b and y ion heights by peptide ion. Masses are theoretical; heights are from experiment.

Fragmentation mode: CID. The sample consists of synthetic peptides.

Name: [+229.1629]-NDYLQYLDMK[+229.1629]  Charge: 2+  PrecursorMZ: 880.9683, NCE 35
344.213/8 "b(1)"
376.276/14 "y(1)"
459.240/53 "b(2)"
507.316/100 "y(2)"
622.343/45 "y(3)"
735.427/48 "y(4)"
863.446/38 "b(5)"
898.491/25 "y(5)"
1026.549/39 "y(6)"
1139.633/33 "y(7)"
1254.620/85 "b(8)"
1302.697/38 "y(8)"
1385.661/8 "b(9)"
1417.724/7 "y(9)"

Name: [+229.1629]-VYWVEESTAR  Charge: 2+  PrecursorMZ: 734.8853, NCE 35
246.156/2 "y(2)"
329.239/40 "b(1)"
347.204/2 "y(3)"
434.236/44 "y(4)"
492.302/36 "b(2)"
563.278/44 "y(5)"
570.770/1 "y(9)++"
678.381/38 "b(3)"
692.321/22 "y(6)"
777.450/44 "b(4)"
791.389/27 "y(7)"
906.492/64 "b(5)"
977.469/47 "y(8)"
1035.535/51 "b(6)"
1122.567/14 "b(7)"
1140.532/100 "y(9)"
1223.615/4 "b(8)"
1294.652/7 "b(9)"

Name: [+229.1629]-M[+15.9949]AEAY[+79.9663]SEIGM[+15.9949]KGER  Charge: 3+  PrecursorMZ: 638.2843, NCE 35
245.143/8 "y(4)++"
304.162/16 "y(2)"
318.660/11 "y(5)++"
347.171/57 "y(6)++"
361.183/43 "y(3)"
377.206/32 "b(1)"
403.713/76 "y(7)++"
448.243/19 "b(2)"
468.234/16 "y(8)++"
489.278/51 "y(4)"
511.750/41 "y(9)++"
577.285/78 "b(3)"
633.265/19 "y(10)++"
648.322/38 "b(4)"
668.784/30 "y(11)++"
693.335/100 "y(6)"
733.305/8 "y(12)++"
768.824/16 "y(13)++"
776.835/8 "b(11)++"
805.346/16 "b(12)++"
806.419/30 "y(7)"
869.867/78 "b(13)++"
891.352/27 "b(5)"
935.461/8 "y(8)"
978.384/11 "b(6)"
1022.494/5 "y(9)"
1107.427/76 "b(7)"
1220.511/16 "b(8)"
1277.532/5 "b(9)"

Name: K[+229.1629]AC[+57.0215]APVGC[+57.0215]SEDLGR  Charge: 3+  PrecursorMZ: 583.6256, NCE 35
175.119/4 "y(1)"
230.629/7 "y(4)++"
232.140/5 "y(2)"
295.151/7 "y(5)++"
330.689/9 "b(4)++"
338.667/1 "y(6)++"
345.224/7 "y(3)"
379.215/13 "b(5)++"
418.682/4 "y(7)++"
428.749/21 "b(6)++"
429.302/16 "b(2)"
447.193/9 "y(8)++"
457.260/19 "b(7)++"
460.251/5 "y(4)"
537.275/19 "b(8)++"
545.253/100 "y(10)++"
589.333/8 "b(3)"
645.313/9 "b(10)++"
660.370/49 "b(4)"
676.326/12 "y(6)"
696.306/5 "y(13)++"
702.826/5 "b(11)++"
757.423/3 "b(5)"
759.368/21 "b(12)++"
787.879/12 "b(13)++"
836.357/11 "y(7)"
856.491/4 "b(6)"
893.378/25 "y(8)"
913.513/1 "b(7)"
992.447/4 "y(9)"
1089.499/15 "y(10)"

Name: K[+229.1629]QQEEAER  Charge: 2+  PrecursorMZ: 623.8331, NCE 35
175.119/4 "y(1)"
304.162/4 "y(2)"
372.216/6 "b(4)++"
375.199/67 "y(3)"
436.737/3 "b(5)++"
472.256/10 "b(6)++"
486.324/49 "b(2)"
504.241/55 "y(4)"
536.777/4 "b(7)++"
614.382/27 "b(3)"
633.284/6 "y(5)"
743.425/79 "b(4)"
761.342/12 "y(6)"
872.468/81 "b(5)"
889.401/3 "y(7)"
943.505/27 "b(6)"
1072.547/100 "b(7)"

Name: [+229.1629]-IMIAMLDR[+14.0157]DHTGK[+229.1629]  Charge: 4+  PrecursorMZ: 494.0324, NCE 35
188.642/1 "y(1)++"
217.152/2 "y(2)++"
267.676/26 "y(3)++"
319.521/16 "y(6)+++"
336.206/7 "y(4)++"
343.254/8 "b(1)"
357.863/2 "y(7)+++"
376.276/22 "y(1)"
393.719/4 "y(5)++"
433.297/93 "y(2)"
439.238/19 "y(9)+++"
462.917/31 "y(10)+++"
474.295/69 "b(2)"
478.777/36 "y(6)++"
480.595/43 "b(10)+++"
500.612/4 "y(11)+++"
514.277/42 "b(11)+++"
533.285/26 "b(12)+++"
534.345/29 "y(3)"
536.291/37 "y(7)++"
544.292/3 "y(12)+++"
587.379/44 "b(3)"
592.833/65 "y(8)++"
594.346/22 "b(8)++"
651.859/47 "b(9)++"
658.416/100 "b(4)"
671.404/1 "y(4)"
693.872/27 "y(10)++"
720.389/67 "b(10)++"
750.414/2 "y(11)++"
789.456/18 "b(5)"
799.423/1 "b(12)++"
1017.567/10 "b(7)"

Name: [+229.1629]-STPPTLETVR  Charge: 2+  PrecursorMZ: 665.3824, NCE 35
274.187/2 "y(2)"
317.202/21 "b(1)"
375.235/25 "y(3)"
418.250/37 "b(2)"
456.761/4 "y(8)++"
504.278/2 "y(4)"
612.355/8 "b(4)"
617.362/3 "y(5)"
713.403/14 "b(5)"
718.409/2 "y(6)"
815.462/10 "y(7)"
826.487/15 "b(6)"
912.515/100 "y(8)"
955.530/38 "b(7)"
1013.563/26 "y(9)"
1056.578/12 "b(8)"
1155.646/15 "b(9)"

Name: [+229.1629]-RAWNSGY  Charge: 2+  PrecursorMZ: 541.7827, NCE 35
182.081/42 "y(1)"
239.103/25 "y(2)"
326.135/17 "y(3)"
379.219/58 "b(4)++"
386.271/33 "b(1)"
422.735/83 "b(5)++"
440.178/75 "y(4)"
451.246/100 "b(6)++"
457.308/25 "b(2)"
626.257/42 "y(5)"
643.388/25 "b(3)"
697.294/17 "y(6)"
757.431/33 "b(4)"
844.463/8 "b(5)"
901.484/17 "b(6)"

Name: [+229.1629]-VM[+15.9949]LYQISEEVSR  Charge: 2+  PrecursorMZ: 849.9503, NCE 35
329.239/100 "b(1)"
490.262/100 "y(4)"
706.337/100 "y(6)"
993.564/100 "b(6)"
1110.543/100 "y(9)"
1209.639/100 "b(8)"
1370.662/100 "y(11)"

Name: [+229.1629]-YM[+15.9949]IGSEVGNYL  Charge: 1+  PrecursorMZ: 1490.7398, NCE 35
540.269/9 "b(2)"
565.298/1 "y(5)"
653.353/12 "b(3)"
710.374/7 "b(4)"
797.406/9 "b(5)"
838.394/2 "y(8)"
926.449/45 "b(6)"
951.478/3 "y(9)"
1025.517/54 "b(7)"
1082.539/16 "b(8)"
1098.514/5 "y(10)"
1196.582/49 "b(9)"
1359.645/100 "b(10)"